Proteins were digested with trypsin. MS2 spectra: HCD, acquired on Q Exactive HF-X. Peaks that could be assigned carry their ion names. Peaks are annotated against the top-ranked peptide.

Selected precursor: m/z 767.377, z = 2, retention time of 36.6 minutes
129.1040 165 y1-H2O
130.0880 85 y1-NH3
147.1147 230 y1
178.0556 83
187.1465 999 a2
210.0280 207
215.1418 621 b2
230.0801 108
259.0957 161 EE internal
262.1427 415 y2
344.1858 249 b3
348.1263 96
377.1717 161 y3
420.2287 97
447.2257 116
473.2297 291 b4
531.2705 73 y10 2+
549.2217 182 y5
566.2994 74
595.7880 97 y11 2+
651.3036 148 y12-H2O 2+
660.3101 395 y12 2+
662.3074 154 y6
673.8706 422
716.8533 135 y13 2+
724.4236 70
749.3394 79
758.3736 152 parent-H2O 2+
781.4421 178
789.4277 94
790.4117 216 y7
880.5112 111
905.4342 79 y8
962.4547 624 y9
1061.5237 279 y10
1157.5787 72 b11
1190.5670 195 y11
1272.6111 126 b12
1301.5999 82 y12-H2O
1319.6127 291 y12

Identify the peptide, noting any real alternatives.
1) TLEEVGDKLGDDDK - very strong

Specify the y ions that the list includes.
y1, y2, y3, y5, y6, y7, y8, y9, y10, y11, y12 and y13.

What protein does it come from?
Chaperone protein DnaK (dnaK, A0AB35FWL2, Leuconostoc gelidum), residues 520 to 533 (other genes whose proteins hold it: 1).

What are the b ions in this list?
b2, b3, b4, b11 and b12.

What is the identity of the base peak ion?
mz=187.1465; ion=a2; description=the first 2 residues (TL), charge 1+, minus CO